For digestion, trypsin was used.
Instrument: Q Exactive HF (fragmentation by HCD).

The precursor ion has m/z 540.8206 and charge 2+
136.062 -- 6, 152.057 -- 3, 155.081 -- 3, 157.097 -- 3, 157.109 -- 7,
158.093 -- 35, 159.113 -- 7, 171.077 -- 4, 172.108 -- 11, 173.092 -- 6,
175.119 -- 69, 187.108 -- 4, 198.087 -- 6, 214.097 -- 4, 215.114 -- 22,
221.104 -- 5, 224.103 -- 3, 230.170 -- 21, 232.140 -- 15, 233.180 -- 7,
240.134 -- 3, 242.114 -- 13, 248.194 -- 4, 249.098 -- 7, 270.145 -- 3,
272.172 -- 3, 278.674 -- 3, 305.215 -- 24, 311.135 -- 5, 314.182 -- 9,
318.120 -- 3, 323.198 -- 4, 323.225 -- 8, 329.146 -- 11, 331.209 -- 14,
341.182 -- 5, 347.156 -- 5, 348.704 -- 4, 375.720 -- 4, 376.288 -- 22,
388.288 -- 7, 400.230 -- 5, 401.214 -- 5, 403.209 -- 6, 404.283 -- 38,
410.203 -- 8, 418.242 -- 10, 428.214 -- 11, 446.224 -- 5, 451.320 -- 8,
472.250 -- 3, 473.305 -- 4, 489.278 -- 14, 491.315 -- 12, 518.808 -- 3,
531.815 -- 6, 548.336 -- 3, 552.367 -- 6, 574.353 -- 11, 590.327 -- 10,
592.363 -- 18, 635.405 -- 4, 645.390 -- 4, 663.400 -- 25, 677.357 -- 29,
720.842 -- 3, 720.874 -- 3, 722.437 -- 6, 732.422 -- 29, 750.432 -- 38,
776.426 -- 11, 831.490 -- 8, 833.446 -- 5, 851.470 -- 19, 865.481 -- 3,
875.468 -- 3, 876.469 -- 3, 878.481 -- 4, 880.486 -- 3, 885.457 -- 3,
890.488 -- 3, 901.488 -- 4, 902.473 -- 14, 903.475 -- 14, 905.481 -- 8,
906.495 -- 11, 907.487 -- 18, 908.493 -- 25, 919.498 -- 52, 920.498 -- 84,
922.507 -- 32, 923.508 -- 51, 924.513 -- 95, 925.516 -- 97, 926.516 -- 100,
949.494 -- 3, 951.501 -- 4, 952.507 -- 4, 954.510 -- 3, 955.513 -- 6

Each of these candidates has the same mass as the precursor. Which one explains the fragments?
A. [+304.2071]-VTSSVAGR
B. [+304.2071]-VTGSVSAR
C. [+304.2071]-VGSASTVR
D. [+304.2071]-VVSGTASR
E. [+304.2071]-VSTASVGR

Choose E, [+304.2071]-VSTASVGR. b and y ions with a match: 6 for A, 3 for B, 4 for C, 3 for D and 12 for E.

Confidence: 0.99
Fragment annotation: 157.109 (y_1-18) | 158.093 (y_1-17) | 175.119 (y_1) | 215.114 (y_2-17) | 232.140 (y_2) | 305.215 (tag ion) | 314.182 (y_3-17) | 331.209 (y_3) | 347.156 (internal-STAS) | 376.288 (a_1) | 400.230 (y_4-18) | 401.214 (y_4-17) | 404.283 (b_1) | 418.242 (y_4) | 472.250 (y_5-17) | 473.305 (b_2-18) | 489.278 (y_5) | 491.315 (b_2) | 531.815 (parent-18^2+) | 574.353 (b_3-18) | 590.327 (y_6) | 592.363 (b_3) | 635.405 (a_4) | 645.390 (b_4-18) | 663.400 (b_4) | 677.357 (y_7) | 722.437 (a_5) | 732.422 (b_5-18) | 750.432 (b_5) | 831.490 (b_6-18)